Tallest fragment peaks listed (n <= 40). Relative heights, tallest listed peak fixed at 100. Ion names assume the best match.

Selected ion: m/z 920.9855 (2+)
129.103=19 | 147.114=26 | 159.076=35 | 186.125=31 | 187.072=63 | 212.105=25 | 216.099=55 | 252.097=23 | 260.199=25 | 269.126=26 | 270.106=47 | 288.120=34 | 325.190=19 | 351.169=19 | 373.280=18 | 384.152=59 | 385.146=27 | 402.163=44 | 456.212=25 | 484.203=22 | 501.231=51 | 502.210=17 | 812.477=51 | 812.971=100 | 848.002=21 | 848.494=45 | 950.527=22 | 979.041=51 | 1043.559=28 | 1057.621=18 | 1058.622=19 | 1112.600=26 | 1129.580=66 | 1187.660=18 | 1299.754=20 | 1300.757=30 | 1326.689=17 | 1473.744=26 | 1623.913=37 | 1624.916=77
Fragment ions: y13 (1473.744) | y10 (1112.600) | b2 (269.126) | b2-NH3 (252.097) | b3-NH3 (351.169) | y12 (1326.689)
Sequences that fit: {"[Carbamidomethyl]-NPVFDVTASEELPLPR": "30%"}

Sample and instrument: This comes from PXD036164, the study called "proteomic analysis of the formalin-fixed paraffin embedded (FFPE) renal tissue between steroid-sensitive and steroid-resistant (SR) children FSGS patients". Organism of origin: Homo sapiens. Recorded for this sample: material: kidney biopsy, formalin-fixed paraffin-embedded; clinical group: focal segmental glomerulosclerosis (children). The protein sample was treated with trypsin for digestion. Instrument: Q Exactive HF; fragmentation: HCD.